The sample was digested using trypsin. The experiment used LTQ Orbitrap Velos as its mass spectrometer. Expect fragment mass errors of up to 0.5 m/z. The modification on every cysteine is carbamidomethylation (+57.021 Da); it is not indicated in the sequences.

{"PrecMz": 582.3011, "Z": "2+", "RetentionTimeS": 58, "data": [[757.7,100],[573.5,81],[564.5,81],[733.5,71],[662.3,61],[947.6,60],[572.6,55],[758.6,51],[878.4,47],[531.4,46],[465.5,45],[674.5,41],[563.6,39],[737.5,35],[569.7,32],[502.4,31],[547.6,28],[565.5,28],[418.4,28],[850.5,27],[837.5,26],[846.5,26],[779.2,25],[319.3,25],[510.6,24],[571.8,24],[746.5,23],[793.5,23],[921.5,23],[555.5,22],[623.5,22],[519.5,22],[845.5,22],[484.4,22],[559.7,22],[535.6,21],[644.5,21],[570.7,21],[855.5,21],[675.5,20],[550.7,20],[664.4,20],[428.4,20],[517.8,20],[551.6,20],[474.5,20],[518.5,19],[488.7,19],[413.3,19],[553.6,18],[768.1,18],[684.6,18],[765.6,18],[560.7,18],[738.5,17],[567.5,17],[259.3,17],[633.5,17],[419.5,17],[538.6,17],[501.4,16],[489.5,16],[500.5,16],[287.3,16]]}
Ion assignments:
319.3,y3
418.4,y4
531.4,y5
662.3,y6
733.5,y7
846.5,y8
947.6,y9
474.5,y9^2
502.4,b5
633.5,b6
746.5,b7
845.5,b8
413.3,b4-H2O
573.5,precursor-H2O^2
Top hit: SETLAMIVDGK, probability 99%
Mods: none
Elemental formula: C49H86N12O18S
Monoisotopic mass: 1162.5904 Da
Precursor mass error: -2.3 ppm
Observed mass: 1162.588 Da
Order taken from the database: S1-E2, D9-K11